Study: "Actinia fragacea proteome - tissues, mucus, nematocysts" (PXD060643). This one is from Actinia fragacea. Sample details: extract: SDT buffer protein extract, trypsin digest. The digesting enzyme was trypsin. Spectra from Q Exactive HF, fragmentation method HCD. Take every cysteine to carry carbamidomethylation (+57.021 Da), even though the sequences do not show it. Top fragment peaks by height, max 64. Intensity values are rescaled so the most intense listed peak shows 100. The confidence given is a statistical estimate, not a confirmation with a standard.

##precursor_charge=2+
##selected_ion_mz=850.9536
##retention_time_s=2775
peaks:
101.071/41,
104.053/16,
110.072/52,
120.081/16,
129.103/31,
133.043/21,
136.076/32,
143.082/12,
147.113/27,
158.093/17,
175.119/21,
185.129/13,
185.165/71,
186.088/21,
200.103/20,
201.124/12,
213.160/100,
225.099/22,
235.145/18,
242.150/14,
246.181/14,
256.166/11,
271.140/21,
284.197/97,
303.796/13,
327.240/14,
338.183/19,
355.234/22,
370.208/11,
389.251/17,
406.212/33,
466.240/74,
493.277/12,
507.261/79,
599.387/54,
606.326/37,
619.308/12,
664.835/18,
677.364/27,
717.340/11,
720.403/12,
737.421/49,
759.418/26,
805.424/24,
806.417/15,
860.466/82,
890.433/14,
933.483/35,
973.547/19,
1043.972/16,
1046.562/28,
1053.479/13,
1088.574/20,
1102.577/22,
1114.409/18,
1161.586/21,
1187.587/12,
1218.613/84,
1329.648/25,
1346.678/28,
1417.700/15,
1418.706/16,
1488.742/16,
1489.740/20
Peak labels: y1 147.113, y2 246.181, y3 406.212, y4 507.261, y5 606.326, y6 677.364, y7 805.424, y8 933.483, y9 1046.562, y10 1161.586, y11 1218.613, y12 1346.678, y13 1417.700, y14 1488.742, b2 213.160, b3 284.197, b4 355.234, y1-H2O 129.103, y12-NH3 1329.648, y12-H2O²⁺ 664.835, a2 185.165, a4 327.240, internal-AA 143.082, internal-QG-CO 158.093, internal-LA 185.129, internal-QG 186.088, internal-AQ 200.103, internal-VT 201.124, internal-LQ 242.150, internal-LAA 256.166, internal-AAQ 271.140, internal-LQQ 370.208, imm Q 101.071, imm C(cam) 133.043, y13 13C 1418.706, y14 13C 1489.740
Candidate sequences:
1) VLAAQGDLQQAVTCVK | 99%
Formula: C72H125N21O24S
Error: -0.0 ppm
Bond coverage: 14 of 15
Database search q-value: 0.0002
Protein: peptidylprolyl isomerase (LOC116293357, A0A6P8HVF2)
Location: 491-506